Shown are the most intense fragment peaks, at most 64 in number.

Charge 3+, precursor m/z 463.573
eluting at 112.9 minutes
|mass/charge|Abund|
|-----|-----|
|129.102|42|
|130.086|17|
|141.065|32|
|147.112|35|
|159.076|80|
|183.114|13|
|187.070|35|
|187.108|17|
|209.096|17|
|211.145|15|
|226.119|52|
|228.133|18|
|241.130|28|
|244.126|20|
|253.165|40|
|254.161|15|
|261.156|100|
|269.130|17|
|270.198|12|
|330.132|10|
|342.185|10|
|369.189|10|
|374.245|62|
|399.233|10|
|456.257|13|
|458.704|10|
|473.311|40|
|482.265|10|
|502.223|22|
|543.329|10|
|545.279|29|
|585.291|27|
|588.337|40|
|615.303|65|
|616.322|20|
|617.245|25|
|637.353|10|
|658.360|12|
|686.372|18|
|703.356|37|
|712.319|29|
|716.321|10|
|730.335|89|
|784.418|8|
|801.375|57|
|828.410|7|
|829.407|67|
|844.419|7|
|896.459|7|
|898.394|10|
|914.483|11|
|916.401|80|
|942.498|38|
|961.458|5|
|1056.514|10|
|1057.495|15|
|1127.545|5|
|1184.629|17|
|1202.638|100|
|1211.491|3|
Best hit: DALRETDDVLNK
Conf.: almost certain, 98%
Chemical formula: C57H97N17O23 | Theoretical neutral mass: 1387.6943 Da | Share of listed intensity explained: 55% | Bonds covered: 11 of 11 | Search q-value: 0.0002 | Neutral mass: 1387.697 Da | Stretches of unproven order: none
Peaks accounted for:
- y2, 261.156
- y10, 1202.638
- b8, 916.401
- a2, 159.076
- y3, 374.245
- b7, 801.375
- y1-H2O, 129.102
- y5, 588.337
- y4, 473.311
- y6, 703.356
- y1, 147.112
- b2, 187.070
- y9(2+), 545.279
- b5, 585.291
- RETD internal, 502.223
- y2-NH3, 244.126
- LN internal, 228.133
- y1-NH3, 130.086
- y10-H2O, 1184.629
- b4, 456.257
- DDV internal, 330.132
- LRE internal, 399.233
- b8(2+), 458.704
- y11(2+), 637.353
- b8-H2O, 898.394

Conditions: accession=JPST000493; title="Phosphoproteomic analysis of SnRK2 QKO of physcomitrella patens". Conditions of this sample: organism: Physcomitrella patens. Peptides were produced with trypsin as the protease. Run on TripleTOF 5600.